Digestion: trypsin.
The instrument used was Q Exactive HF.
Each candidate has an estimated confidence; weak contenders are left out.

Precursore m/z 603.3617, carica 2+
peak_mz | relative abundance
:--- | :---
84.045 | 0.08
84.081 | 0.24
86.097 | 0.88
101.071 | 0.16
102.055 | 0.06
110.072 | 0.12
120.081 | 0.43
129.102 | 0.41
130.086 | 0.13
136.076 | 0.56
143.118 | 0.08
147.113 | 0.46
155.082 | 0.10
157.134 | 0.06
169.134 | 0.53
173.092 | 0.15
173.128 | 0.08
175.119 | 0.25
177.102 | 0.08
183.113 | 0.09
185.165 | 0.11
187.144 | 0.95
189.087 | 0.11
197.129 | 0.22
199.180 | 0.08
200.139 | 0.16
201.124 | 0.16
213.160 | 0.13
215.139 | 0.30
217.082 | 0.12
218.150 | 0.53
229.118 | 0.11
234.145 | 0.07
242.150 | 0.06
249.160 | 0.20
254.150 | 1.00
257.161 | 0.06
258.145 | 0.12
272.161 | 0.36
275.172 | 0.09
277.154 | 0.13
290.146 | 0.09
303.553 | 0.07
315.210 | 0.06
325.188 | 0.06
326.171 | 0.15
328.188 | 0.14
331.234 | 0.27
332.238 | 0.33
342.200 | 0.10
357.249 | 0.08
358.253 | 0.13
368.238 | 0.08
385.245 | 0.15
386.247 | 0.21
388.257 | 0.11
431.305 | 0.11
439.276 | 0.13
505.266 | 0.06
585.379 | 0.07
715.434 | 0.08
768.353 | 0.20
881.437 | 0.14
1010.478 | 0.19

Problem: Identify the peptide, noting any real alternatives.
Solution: TLYLLDVLQK
Probability: 0.99

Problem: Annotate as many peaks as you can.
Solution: {"84.045": "Q-17 immonium", "84.081": "K-17 immonium", "86.097": "L/I immonium", "101.071": "Q immonium", "129.102": "y(1)-18", "130.086": "y(1)-17", "136.076": "Y immonium", "147.113": "y(1)", "187.144": "a(2)", "197.129": "b(2)-18", "215.139": "b(2)", "257.161": "y(2)-18", "258.145": "y(2)-17", "275.172": "y(2)", "328.188": "int. LDV", "342.200": "int. LLD", "388.257": "y(3)", "505.266": "int. YLLD", "715.434": "y(6)"}

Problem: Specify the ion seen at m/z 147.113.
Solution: Identity of m/z 147.113: y(1) - the last residue (K), charge 1+.

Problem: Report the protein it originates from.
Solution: DNA repair protein RecO (recO, P65985), residues 192 to 201.